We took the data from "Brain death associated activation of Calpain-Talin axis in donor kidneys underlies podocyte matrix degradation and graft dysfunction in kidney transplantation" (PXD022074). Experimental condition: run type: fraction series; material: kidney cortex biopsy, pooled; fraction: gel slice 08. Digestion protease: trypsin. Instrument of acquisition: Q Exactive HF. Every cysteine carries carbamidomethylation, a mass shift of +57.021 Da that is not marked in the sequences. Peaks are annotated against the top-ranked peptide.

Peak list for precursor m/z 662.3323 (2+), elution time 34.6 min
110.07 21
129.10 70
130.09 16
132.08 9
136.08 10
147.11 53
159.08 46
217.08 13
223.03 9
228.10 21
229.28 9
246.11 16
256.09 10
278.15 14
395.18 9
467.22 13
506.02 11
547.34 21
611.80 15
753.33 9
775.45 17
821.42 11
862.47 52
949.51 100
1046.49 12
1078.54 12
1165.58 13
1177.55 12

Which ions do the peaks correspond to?
147.11 [y1] | 278.15 [y2] | 547.34 [y4] | 775.45 [y6] | 862.47 [y7] | 949.51 [y8] | 1078.54 [y9] | 1165.58 [y10] | 611.80 [y11++] | 159.08 [b2] | 246.11 [b3] | 467.22 [b9++] | 1177.55 [b11] | 129.10 [y1-H2O] | 130.09 [y1-NH3] | 228.10 [b3-H2O] | 217.08 [internal-SE]

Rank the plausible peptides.
TGSESSIDRLMK
Posterior probability: 99%

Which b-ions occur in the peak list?
b2, b3, b9 and b11.